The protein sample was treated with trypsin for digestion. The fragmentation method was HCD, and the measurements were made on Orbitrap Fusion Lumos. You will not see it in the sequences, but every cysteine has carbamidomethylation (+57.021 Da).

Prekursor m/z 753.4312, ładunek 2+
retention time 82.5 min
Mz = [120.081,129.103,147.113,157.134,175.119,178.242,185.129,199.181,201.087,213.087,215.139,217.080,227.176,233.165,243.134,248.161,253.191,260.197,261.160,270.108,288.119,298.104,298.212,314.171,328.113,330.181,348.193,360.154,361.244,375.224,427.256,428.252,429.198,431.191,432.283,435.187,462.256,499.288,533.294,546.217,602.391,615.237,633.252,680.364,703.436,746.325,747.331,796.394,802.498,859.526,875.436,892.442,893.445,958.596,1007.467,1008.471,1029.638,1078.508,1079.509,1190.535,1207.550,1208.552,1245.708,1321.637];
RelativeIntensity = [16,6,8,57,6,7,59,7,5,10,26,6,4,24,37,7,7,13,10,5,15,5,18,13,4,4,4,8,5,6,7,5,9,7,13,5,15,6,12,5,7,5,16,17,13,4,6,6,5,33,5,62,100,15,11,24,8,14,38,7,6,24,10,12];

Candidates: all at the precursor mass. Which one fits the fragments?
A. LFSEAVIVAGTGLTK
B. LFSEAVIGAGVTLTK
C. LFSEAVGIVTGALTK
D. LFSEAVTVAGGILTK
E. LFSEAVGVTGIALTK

Option E. Tally of matched b and y ions: 9 for A, 9 for B, 11 for C, 9 for D and 13 for E.

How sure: almost certain, 99%
Explained peaks: 147.113 -> y1, 248.161 -> y2, 361.244 -> y3, 432.283 -> y4, 602.391 -> y6, 703.436 -> y7, 802.498 -> y8, 859.526 -> y9, 958.596 -> y10, 1029.638 -> y11, 1245.708 -> y13, 261.160 -> b2, 348.193 -> b3, 129.103 -> y1-H2O, 330.181 -> b3-H2O, 233.165 -> a2, 120.081 -> immonium F
Probable second peptide in the scan: ALLEADPDFASDLK, 2+, precursor 752.88. Ions: 185.129 -> b2, 260.197 -> y2, 298.212 -> b3, 375.224 -> y3, 427.256 -> b4, 462.256 -> y4, 533.294 -> y5, 680.364 -> y6, 892.442 -> y8, 1007.467 -> y9, 1078.508 -> y10, 1207.550 -> y11